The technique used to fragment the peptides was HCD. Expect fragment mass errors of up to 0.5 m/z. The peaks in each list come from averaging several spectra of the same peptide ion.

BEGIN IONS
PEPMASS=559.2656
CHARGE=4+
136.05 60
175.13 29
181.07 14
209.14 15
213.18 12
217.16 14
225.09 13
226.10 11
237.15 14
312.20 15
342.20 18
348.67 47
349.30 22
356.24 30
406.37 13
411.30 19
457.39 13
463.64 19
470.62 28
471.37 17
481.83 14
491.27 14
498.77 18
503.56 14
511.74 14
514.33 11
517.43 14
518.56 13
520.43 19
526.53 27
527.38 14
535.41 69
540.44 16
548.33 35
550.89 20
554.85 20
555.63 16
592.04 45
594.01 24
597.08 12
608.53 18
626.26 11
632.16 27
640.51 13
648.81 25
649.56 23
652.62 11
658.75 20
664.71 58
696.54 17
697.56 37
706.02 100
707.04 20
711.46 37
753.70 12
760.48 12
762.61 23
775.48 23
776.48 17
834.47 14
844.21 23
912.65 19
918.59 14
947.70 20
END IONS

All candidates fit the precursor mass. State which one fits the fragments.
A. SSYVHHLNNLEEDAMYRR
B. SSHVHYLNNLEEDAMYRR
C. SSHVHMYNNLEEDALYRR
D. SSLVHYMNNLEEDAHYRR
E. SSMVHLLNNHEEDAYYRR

Option B, SSHVHYLNNLEEDAMYRR. Matched b and y ions stand at 14 for A, 20 for B, 11 for C, 2 for D and 8 for E.

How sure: secure, 99%
Annotation: y11++ at 706.02 | y8++ at 535.41 | imm. Y at 136.05 | y5++ at 348.67 | y9++ at 592.04 | b6 at 711.46 | b5 at 548.33 | b6++ at 356.24 | y1 or b2 at 175.13 | y10++ at 648.81 | y13++ at 844.21 | y12++ at 762.61 | y14++ at 912.65 | b4 at 411.30 | y5 at 696.54 | b3 at 312.20 | y6++ at 406.37